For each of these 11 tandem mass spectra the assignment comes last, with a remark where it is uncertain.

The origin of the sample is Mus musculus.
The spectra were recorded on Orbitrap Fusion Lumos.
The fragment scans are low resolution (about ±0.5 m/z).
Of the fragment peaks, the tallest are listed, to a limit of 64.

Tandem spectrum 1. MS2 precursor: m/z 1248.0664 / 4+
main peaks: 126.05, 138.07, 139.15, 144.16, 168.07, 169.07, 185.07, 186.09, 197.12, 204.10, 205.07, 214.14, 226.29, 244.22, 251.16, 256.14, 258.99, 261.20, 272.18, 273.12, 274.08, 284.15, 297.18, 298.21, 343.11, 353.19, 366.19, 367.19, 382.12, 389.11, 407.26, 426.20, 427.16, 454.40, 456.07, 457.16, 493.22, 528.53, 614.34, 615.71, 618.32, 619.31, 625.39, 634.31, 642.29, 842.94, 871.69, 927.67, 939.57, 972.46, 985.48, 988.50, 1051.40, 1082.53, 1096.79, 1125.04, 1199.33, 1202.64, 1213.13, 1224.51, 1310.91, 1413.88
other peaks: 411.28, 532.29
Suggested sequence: no reliable match

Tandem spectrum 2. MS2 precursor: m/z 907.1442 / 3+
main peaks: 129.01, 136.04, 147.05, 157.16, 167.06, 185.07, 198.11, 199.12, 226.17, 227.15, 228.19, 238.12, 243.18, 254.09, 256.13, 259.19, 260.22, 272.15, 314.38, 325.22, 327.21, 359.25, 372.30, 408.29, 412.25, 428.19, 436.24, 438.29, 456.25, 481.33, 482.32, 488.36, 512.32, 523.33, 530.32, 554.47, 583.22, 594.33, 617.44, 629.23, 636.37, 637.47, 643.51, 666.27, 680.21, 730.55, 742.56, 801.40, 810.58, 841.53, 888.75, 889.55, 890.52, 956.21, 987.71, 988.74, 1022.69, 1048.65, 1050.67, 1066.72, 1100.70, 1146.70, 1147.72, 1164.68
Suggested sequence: LLVRPTSS(+79.97)ETPSAAELVSAIEELVK
Posterior probability: 0.35
Other contenders: LLVRPTS(+79.97)SETPSAAELVSAIEELVK (confidence 0.30); LLVRPTSSET(+79.97)PSAAELVSAIEELVK (confidence 0.15); LLVRPT(+79.97)SSETPSAAELVSAIEELVK (confidence 0.10)
Too few site-determining ions to place the modification firmly.
Protein: Triple functional domain protein (Trio, Q0KL02); Location: 1894-1918
Peak labels under the best match: y(8) at 888.75, a(2) at 199.12, y(4) at 488.36, b(4) at 482.32, y(9) at 987.71, b(10)-H3PO4 at 1066.72, y(10) at 1100.70, y(1) at 147.05, y(5) at 617.44, b(10) at 1164.68, y(9) M+1 at 988.74, y(6) at 730.55, y(7) or b(15)-H2O++ at 801.40, y(3) at 359.25, b(15)++ at 810.58

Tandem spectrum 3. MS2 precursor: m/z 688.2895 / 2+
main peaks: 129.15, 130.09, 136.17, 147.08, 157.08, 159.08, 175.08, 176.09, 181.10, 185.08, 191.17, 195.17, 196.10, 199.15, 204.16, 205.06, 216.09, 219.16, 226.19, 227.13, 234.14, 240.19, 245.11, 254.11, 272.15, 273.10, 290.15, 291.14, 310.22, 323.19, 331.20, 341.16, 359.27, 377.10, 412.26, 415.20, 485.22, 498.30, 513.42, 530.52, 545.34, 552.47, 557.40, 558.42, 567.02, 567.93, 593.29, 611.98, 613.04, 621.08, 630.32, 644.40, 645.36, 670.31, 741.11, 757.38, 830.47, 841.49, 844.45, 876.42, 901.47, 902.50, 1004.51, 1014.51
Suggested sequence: GSS(+79.97)YGSLMTAHGK
Posterior probability: 0.70
Other contenders: GS(+79.97)SYGSLMTAHGK (confidence 0.30)
Too few site-determining ions to place the modification firmly.
Protein: Atrial natriuretic peptide receptor 2 (Npr2, Q6VVW5); Location: 521-533
Peak labels under the best match: immonium Y at 136.17, y(3) at 341.16, y(1)-H2O at 129.15, y(1) at 147.08, y(6) at 644.40, y(9) at 901.47, y(5) at 513.42, b(4)-H3PO4 at 377.10, y(8) at 844.45, y(2) at 204.16, y(7) at 757.38, y(4) at 412.26, y(6) M+1 at 645.36, y(9) M+1 at 902.50, y(3)-H2O at 323.19

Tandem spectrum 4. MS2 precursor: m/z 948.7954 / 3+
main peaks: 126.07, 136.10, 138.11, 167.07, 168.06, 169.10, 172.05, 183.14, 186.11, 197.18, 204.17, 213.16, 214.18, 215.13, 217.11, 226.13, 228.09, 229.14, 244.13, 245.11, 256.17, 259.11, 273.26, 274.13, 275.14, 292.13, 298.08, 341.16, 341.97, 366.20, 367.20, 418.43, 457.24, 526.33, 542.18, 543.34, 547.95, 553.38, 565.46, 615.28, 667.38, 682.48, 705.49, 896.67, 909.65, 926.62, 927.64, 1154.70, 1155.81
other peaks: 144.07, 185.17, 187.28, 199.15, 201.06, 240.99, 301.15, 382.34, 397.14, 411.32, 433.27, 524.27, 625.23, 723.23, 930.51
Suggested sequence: none found

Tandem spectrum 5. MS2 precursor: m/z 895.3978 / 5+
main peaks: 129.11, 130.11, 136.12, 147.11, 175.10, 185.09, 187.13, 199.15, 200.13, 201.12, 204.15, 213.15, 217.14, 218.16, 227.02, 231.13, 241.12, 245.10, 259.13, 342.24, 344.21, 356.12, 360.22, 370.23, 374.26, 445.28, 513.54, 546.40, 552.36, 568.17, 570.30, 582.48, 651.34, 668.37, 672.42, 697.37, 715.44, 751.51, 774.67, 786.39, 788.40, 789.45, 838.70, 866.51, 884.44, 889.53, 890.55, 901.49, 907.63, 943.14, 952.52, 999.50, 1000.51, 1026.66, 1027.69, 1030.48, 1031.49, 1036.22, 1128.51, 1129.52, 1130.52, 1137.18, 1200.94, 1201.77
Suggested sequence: KAS(+79.97)TSLTDDEVEDEEETIEEEEAHEGLVDHHTELTNLAK
Posterior probability: 0.55
Other contenders: KAST(+79.97)SLTDDEVEDEEETIEEEEAHEGLVDHHTELTNLAK (confidence 0.20); KASTS(+79.97)LTDDEVEDEEETIEEEEAHEGLVDHHTELTNLAK (confidence 0.15)
Too few site-determining ions to place the modification firmly.
Protein: E1A-binding protein p400 (Ep400, Q8CHI8); Location: 938-976
Peak labels under the best match: b(10) at 1128.51, b(10)-H3PO4 at 1030.48, b(9) at 999.50, b(10) M+1 at 1129.52, y(1)-H2O at 129.11, y(8) at 889.53, y(1) at 147.11, b(9)-H3PO4 at 901.49, y(9) at 1026.66, b(6) at 668.37, y(2) at 218.16, y(4) at 445.28, b(4)-H3PO4 at 370.23, y(7) at 788.40, b(8) at 884.44, y(8) M+1 at 890.55, b(10)-H3PO4 M+1 at 1031.49, b(9) M+1 at 1000.51, y(5) at 546.40

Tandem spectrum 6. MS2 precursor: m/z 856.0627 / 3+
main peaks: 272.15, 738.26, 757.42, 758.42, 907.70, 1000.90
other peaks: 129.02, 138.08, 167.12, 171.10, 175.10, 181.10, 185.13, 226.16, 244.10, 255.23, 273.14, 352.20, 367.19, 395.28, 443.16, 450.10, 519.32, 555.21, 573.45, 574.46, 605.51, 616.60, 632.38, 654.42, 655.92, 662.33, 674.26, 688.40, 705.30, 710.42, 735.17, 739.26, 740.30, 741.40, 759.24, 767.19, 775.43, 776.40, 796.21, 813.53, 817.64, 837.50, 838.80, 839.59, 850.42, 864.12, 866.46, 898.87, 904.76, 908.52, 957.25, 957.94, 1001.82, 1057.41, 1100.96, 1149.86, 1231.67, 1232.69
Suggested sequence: no reliable match

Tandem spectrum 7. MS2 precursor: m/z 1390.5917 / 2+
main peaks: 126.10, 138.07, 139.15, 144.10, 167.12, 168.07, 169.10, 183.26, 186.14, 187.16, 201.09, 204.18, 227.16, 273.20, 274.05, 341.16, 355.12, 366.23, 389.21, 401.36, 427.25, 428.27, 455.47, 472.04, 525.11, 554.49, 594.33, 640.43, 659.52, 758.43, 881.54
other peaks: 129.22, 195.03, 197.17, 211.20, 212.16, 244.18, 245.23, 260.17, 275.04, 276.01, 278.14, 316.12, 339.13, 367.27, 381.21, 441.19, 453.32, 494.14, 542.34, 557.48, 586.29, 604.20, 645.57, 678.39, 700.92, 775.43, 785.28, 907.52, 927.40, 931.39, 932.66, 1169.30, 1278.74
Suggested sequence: unidentified

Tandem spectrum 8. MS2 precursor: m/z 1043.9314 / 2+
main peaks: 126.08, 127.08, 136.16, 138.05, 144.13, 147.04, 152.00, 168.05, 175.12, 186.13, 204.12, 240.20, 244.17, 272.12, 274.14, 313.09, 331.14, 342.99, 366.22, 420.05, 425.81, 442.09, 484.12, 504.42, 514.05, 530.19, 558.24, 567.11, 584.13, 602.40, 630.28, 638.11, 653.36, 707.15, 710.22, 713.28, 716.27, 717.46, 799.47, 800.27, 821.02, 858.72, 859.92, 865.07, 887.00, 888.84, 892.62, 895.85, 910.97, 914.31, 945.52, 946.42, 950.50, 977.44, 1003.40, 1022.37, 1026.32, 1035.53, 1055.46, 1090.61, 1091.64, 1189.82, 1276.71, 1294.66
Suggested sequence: AQSSAMHSVSSMS(+79.97)PDTEVR
Posterior probability: 0.90
Mods: phosphorylation on S13; Calculated mass: 2085.8497 Da; Error: -0.7 ppm; Share of listed intensity explained: 20%; Bonds covered: 5 of 18; Protein: Tyrosine-protein phosphatase non-receptor type 1 (Ptpn1, P35821); Location: 352-370
Peak labels: y(6) at 716.27, y(2) at 274.14, b(17)-H3PO4++ at 858.72, y(4) at 504.42, y(12)-H3PO4 at 1276.71, y(10)-H3PO4 at 1090.61, y(1) at 175.12, b(6)-H2O at 558.24, y(10)-H3PO4 M+1 at 1091.64, y(9)-H3PO4 at 1003.40, b(11)-H2O at 1055.46, b(7) at 713.28

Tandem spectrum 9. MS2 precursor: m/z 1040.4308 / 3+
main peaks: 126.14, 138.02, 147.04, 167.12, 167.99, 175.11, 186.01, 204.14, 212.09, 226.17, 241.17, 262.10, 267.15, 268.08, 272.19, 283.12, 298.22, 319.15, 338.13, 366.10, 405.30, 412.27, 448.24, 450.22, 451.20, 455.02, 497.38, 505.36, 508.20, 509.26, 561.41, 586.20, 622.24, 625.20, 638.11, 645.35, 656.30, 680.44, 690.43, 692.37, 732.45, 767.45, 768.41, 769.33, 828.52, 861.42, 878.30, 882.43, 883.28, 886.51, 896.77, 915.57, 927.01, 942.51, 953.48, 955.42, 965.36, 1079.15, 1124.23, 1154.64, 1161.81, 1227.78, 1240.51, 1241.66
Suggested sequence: no peptide assigned

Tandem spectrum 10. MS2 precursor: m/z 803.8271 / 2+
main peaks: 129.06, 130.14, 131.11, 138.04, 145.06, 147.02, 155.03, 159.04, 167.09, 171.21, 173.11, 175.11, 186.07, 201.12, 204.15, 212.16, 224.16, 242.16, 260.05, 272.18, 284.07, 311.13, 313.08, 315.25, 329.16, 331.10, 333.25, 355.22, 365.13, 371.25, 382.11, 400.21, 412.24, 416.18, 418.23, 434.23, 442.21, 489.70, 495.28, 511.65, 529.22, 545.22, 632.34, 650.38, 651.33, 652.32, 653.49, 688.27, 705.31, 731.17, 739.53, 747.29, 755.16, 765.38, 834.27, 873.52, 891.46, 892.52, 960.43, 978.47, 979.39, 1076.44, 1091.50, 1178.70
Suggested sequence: ASATSLSGS(+79.97)DSETEGK
Posterior probability: 0.80
Other contenders: ASATSLS(+79.97)GSDSETEGK (confidence 0.10); ASATSLSGSDS(+79.97)ETEGK (confidence 0.05)
Too few site-determining ions to place the modification firmly.
Protein: Cap-specific mRNA (nucleoside-2'-O-)-methyltransferase 1 (Cmtr1, Q9DBC3); Location: 44-59
Peak labels under the best match: y(10)-H3PO4 at 978.47, y(2) at 204.15, b(3)-H2O at 212.16, y(4) at 434.23, y(9)-H3PO4 at 891.46, y(6) at 650.38, y(11)-H3PO4 at 1091.50, y(10)-H3PO4 M+1 at 979.39, b(2) at 159.04, y(8)-H3PO4 at 834.27, y(3) at 333.25, b(4)-H2O at 313.08, b(4) at 331.10, y(10) at 1076.44, y(2)-H2O at 186.07, b(5)-H2O at 400.21, y(9)-H3PO4 M+1 at 892.52, y(5)-H2O at 545.22, y(1) at 147.02, y(9)++ at 495.28, y(7)-H2O at 747.29, y(1)-H2O at 129.06, a(2) at 131.11, b(5) at 418.23, y(7) at 765.38, y(4)-H2O at 416.18, y(6)-H2O at 632.34, y(6) M+1 at 651.33

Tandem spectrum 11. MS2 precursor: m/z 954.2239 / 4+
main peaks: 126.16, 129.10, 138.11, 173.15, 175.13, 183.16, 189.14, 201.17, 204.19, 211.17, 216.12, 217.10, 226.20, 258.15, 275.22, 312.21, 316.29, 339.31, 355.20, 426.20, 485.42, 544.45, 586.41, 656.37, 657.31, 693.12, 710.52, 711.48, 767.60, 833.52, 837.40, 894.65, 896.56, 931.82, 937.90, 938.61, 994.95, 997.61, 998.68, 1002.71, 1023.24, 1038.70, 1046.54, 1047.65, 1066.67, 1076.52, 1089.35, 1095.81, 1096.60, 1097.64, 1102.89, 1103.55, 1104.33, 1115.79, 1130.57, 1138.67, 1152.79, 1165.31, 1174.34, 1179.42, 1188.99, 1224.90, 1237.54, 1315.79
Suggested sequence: no peptide assigned